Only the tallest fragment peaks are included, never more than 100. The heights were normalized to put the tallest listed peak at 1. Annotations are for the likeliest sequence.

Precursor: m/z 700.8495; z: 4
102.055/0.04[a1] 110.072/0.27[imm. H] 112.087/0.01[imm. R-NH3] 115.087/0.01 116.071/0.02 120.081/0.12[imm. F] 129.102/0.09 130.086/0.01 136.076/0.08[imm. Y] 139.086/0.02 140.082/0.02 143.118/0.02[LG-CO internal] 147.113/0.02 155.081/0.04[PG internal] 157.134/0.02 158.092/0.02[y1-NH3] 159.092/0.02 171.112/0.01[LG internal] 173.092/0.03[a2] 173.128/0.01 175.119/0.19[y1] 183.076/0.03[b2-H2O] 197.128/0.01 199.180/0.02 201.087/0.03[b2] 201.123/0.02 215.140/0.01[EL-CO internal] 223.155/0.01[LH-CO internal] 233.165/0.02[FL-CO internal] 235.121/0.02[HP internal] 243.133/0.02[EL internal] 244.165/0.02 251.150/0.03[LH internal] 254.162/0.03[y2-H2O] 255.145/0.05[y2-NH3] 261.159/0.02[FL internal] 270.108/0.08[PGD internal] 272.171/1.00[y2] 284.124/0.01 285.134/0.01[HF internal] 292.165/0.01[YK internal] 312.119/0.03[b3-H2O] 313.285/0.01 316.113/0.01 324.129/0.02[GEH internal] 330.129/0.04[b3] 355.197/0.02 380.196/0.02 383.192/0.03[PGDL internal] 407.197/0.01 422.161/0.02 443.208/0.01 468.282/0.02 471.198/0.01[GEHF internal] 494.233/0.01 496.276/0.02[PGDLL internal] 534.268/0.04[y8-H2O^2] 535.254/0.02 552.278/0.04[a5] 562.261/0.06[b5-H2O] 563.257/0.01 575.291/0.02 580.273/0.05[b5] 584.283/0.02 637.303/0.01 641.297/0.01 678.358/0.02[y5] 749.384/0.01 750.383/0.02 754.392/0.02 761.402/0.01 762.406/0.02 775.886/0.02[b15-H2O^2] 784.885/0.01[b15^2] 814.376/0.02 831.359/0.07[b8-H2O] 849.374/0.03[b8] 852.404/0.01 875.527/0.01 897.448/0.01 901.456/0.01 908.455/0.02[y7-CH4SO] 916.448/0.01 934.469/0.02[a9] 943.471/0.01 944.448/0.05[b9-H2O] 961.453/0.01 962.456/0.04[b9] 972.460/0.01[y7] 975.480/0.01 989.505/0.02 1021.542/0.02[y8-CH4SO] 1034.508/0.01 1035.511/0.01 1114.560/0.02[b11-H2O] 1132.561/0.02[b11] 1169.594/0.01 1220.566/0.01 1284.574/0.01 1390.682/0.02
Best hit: EAELHPGDLLGLGEHFLFM[+15.9949]YKDPR
Match probability: 99%
Mods: oxidation on M19; Theoretical neutral mass: 2799.3690 Da; Mass error: -0.1 ppm; Matched intensity: 77%; Bonds covered: 11 of 23; Protein match: Ras-interacting protein 1 (RASIP1, Q5U651); Position in protein: 468-491; Species: Homo sapiens; Order not shown by the fragments: E1-A2, L4-H5, P6-D8, L10-G11, L12-H15, F16-L17, F18-M19, Y20-D22

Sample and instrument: Species of origin: Homo sapiens. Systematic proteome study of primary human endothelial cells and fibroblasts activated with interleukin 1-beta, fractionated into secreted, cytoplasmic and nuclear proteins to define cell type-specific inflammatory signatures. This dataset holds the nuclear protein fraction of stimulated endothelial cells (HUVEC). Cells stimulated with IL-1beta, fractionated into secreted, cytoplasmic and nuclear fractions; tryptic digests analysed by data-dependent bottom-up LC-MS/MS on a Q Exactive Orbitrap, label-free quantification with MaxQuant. Sample details: strain: HUVEC (primary human umbilical vein endothelial cells); material: endothelial cells; treatment: interleukin 1-beta; extract: nuclear protein fraction; method: label-free DDA, Q Exactive. Proteolysis: trypsin. Fragmentation mode: HCD.